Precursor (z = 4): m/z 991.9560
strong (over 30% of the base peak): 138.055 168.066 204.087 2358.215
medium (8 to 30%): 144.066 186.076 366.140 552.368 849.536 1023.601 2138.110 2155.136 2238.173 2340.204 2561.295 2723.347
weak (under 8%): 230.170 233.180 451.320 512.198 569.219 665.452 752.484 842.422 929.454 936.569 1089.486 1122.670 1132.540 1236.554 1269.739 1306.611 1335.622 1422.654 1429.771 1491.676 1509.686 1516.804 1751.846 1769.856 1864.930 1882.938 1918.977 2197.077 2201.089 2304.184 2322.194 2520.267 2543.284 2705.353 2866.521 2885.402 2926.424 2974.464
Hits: {"[+304.2071]-GN[+1809.6661]YSC[+57.0215]FVSSPSITK[+304.2071]": "90%"}
Modifications: a TMTpro tag on the N-terminus, an N-glycan of composition HexNAc5Hex4Fuc1 on N2, carbamidomethylation on C5 and a TMTpro tag on K14 | Calculated mass: 3963.7937 Da | Cleavages seen: 11 of 13 | Order taken from the database: G1-Y3
Peak identities:
  138.055 ox HexNAc fragment
  144.066 ox HexNAc fragment
  168.066 ox HexNAc-2H2O
  186.076 ox HexNAc-H2O
  204.087 ox HexNAc
  366.140 ox HexHexNAc
  451.320 y(1)
  512.198 ox HexHexNAcFuc
  552.368 y(2)
  665.452 y(3)
  752.484 y(4)
  849.536 y(5)
  936.569 y(6)
  1023.601 y(7)
  1122.670 y(8)
  1132.540 b(7)
  1269.739 y(9)
  1306.611 b(9)
  1429.771 y(10)
  1516.804 y(11)
  2155.136 Y0
  2358.215 Y1
  2561.295 Y2
  2723.347 Y3
  2885.402 Y4

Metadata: In terms of species, the sample is from Rattus norvegicus. Sample conditions: material: hippocampus; time: aged (70 weeks old at start); tmt mix: ethanol gavage and water gavage rats; fraction: 7. Protease for the digest: trypsin. Analysis was carried out on Q Exactive HF.